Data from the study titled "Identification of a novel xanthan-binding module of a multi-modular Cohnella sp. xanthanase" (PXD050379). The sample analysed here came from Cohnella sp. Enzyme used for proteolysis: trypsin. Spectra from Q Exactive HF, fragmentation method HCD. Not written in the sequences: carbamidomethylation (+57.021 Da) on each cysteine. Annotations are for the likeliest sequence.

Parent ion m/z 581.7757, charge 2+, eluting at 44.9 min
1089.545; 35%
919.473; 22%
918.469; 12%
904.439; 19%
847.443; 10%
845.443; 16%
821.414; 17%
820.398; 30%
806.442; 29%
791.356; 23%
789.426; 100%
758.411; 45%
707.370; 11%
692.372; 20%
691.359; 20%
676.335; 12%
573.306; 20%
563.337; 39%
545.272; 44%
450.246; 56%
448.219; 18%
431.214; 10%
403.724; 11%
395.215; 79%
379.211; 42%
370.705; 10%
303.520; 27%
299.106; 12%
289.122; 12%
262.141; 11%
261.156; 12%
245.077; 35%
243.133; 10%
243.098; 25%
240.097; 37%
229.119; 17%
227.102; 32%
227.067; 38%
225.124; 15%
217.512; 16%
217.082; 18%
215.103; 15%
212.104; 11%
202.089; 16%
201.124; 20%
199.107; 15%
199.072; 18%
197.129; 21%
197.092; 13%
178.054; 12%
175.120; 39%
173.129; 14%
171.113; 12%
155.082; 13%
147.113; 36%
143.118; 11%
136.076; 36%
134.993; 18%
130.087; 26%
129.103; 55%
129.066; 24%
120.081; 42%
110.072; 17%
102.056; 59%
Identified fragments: 102.06 a1; 120.08 Imm-F; 175.12 y1; 217.08 a2; 227.07 b2-H2O; 245.08 b2; 379.21 y3; 395.22 y7^2; 450.25 y4; 563.34 y5; 692.37 y6; 789.43 y7; 918.47 y8
Sequence: EDEPELAGFR
Estimated probability: 99%
Runners-up: none found
PTMs: none
Molecular formula: C50H75N13O19
Theoretical neutral mass: 1161.5302 Da
Precursor error: +5.7 ppm
Backbone bonds with an ion: 7 of 9
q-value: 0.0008
Source protein: Gfo/Idh/MocA family oxidoreductase (KB449_19400, A0ABT6TK90)
Protein positions: 291-300
Residues the ladder does not order: E1-D2, G8-F9